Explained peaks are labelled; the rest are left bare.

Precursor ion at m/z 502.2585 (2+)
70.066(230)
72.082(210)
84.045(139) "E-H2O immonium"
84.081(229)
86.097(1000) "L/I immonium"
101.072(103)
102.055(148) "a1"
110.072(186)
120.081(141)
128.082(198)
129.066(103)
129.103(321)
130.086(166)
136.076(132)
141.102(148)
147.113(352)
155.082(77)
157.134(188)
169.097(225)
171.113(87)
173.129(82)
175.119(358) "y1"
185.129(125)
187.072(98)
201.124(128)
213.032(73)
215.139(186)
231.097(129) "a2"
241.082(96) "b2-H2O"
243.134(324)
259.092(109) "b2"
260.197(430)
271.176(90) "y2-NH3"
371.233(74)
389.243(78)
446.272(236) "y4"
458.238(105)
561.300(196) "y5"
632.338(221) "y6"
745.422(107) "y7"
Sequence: EELADGTIR
Confidence: 0.60
Close rivals: EELAGTQQK, probability 0.35
More than one sequence is compatible with the scan.

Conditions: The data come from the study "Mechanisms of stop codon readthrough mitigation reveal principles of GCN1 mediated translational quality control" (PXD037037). The study's record names Caenorhabditis elegans and Homo sapiens. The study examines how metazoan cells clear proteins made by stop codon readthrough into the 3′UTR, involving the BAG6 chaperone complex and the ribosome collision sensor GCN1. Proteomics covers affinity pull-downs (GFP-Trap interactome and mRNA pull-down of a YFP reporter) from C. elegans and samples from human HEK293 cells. Proteolysis: trypsin. Instrument used: Q Exactive HF. Fragmentation used: HCD.